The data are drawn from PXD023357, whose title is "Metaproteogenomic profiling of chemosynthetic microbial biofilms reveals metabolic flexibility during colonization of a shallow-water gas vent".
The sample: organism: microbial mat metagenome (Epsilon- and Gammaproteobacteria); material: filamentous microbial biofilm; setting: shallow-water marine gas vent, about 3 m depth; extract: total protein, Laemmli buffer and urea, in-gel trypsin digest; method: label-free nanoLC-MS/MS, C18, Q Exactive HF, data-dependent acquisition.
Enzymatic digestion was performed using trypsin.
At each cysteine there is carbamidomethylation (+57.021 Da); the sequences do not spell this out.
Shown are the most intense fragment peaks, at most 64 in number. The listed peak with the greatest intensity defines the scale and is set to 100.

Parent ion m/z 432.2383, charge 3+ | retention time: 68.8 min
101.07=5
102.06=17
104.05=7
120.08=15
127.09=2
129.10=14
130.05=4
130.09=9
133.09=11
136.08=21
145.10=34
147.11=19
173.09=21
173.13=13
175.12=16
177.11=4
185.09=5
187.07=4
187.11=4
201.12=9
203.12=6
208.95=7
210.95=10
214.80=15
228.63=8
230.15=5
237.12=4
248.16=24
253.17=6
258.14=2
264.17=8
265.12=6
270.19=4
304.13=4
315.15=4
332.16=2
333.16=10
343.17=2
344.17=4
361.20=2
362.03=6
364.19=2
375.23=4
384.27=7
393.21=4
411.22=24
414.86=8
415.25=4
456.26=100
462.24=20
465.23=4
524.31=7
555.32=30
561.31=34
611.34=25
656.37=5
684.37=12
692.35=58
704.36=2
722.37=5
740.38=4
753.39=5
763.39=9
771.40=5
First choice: LRADVESLYTK
Confidence: high, 99%
Modified residues: none
Elemental formula: C57H95N15O19
Error: +0.2 ppm
Explained intensity: 53%
Backbone bonds with an ion: 8 of 10
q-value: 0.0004
Residues whose order the peaks leave open: L1-R2, A3-D4
Assignments: Imm-E (102.06), b2-NH3 2+ (127.09), y1-H2O (129.10), y1-NH3 (130.09), Imm-Y (136.08), y1 (147.11), int. SL-CO (173.13), int. AD (187.07), int. SL (201.12), b4 2+ (228.63), y2-H2O (230.15), int. YT-CO (237.12), y2 (248.16), b2-NH3 (253.17), int. YT (265.12), b2 (270.19), int. RAD (343.17), int. SLY (364.19), y3-H2O (393.21), y3 (411.22), b4 (456.26), int. SLYT (465.23), y4 (524.31), b5 (555.32), y5 (611.34), a6 (656.37), b6 (684.37), y6-H2O (722.37), y6 (740.38), b7-H2O (753.39), b7 (771.40)